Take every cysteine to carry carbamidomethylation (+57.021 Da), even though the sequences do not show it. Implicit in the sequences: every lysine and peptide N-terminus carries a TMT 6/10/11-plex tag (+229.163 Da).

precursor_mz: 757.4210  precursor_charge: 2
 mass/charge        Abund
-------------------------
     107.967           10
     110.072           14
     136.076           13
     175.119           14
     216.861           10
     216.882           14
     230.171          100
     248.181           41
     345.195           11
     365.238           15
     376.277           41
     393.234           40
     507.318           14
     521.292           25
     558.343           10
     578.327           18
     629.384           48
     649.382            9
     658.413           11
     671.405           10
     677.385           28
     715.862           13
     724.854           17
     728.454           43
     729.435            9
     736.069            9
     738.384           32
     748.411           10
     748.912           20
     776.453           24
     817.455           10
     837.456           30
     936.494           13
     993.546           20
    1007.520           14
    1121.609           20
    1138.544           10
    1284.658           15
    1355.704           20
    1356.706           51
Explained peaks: imm(Y) at 136.076, tag ion at 230.171, a1 at 365.238, y1 at 376.277, b1 at 393.234, y2 at 507.318, b2 at 521.292, b4 at 677.385, y4 at 738.384, prec-18^2 at 748.411, prec-17^2 at 748.912, b5 at 776.453, y5 at 837.456, y7 at 993.546, b7 at 1007.520, y8 at 1121.609
Plausible peptides:
1) YQGVVCAMK | confident, 99%
Monoisotopic mass: 1512.8198 Da | Precursor mass error: +5.0 ppm | Cleavages seen: 6 of 8 | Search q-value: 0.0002 | Precursor neutral mass: 1512.827 Da | Stretches of unproven order: G3-V4, C6-A7

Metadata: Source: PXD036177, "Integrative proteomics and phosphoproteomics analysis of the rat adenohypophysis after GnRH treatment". This sample is of Rattus norvegicus origin. The sample: material: adenohypophysis; multiplexed conditions: negative control and GnRH (gonadorelin) treated. Digestion of the proteins employed trypsin. Mass spectrometer Q Exactive HF, fragmentation HCD.